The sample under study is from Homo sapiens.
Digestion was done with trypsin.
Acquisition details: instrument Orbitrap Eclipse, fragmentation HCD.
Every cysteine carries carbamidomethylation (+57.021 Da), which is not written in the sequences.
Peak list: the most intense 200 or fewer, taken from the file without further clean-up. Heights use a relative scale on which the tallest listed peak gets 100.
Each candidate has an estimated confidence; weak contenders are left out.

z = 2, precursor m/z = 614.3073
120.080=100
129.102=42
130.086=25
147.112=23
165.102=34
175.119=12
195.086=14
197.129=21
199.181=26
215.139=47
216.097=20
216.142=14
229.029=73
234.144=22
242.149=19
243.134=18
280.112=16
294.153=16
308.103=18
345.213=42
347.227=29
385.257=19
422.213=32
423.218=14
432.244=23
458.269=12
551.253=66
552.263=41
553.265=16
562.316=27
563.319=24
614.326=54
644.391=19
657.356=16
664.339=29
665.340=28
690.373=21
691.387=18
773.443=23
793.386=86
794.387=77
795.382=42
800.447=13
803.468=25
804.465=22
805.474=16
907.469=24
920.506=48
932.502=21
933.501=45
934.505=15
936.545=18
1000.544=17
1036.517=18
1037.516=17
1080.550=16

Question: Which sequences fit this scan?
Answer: FCFEVLSPTK (0.99)

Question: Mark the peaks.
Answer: {"120.08": "imm F", "129.10": "y1-H2O", "130.09": "y1-NH3", "147.11": "y1", "280.11": "a2", "308.10": "b2", "345.21": "y3", "432.24": "y4", "644.39": "y6", "773.44": "y7", "920.51": "y8", "1080.55": "y9"}

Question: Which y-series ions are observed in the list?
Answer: y1, y3, y4, y6, y7, y8 and y9.